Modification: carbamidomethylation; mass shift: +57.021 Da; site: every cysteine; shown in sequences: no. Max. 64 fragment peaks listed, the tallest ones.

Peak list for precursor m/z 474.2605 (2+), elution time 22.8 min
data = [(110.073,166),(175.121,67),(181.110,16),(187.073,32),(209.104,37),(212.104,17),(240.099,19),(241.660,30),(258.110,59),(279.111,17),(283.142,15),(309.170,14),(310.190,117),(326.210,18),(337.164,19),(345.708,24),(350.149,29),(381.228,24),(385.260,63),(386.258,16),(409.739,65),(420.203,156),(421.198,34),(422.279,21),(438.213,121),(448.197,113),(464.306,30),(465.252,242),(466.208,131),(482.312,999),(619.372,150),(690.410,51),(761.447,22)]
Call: EGAAHPPLR 99%
Modified residues: none | Elemental formula: C41H66N14O12 | Calculated mass: 946.4985 Da | Precursor mass error: +8.4 ppm | Intensity explained: 88% | Bond coverage: 7 of 8 | Order taken from the database: P7-L8
Fragment assignments: Imm-H 110.073; y(1) 175.121; internal-AH-CO 181.110; b(2) 187.073; internal-AH 209.104; b(3)-H2O 240.099; y(4)(2+) 241.660; b(3) 258.110; y(5)(2+) 310.190; internal-GAAH 337.164; y(6)(2+) 345.708; y(7)(2+) 381.228; y(3) 385.260; y(8)(2+) 409.739; a(5) 438.213; b(5)-H2O 448.197; precursor-H2O(2+) 465.252; b(5) 466.208; y(4) 482.312; y(5) 619.372; y(6) 690.410; y(7) 761.447

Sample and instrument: Origin (species): Homo sapiens. Peptides were produced with trypsin as the protease. The technique used to fragment the peptides was HCD.